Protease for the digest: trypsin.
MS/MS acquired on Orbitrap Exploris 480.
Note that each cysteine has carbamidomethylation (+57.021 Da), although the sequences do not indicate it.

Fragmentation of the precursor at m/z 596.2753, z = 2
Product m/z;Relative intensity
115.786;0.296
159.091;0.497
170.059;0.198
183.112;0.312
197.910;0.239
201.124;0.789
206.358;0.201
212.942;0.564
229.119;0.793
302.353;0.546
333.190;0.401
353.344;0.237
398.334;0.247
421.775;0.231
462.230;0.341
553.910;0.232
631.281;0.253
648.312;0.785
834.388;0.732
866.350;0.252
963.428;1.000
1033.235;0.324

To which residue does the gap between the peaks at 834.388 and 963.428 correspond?
Subtraction gives 129.040, which matches the residue mass of glutamate (E) (129.043).

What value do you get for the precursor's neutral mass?
That works out to 1190.536 Da: (m/z − 1.00728) × 2.

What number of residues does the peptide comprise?
Peptide length = 9 residues.

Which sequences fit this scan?
VEEWWESAR
Probability: 0.99

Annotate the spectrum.
m/z 159.091: Imm-W
m/z 201.124: a2
m/z 229.119: b2
m/z 333.190: y3
m/z 462.230: y4
m/z 631.281: y5-17
m/z 648.312: y5
m/z 834.388: y6
m/z 963.428: y7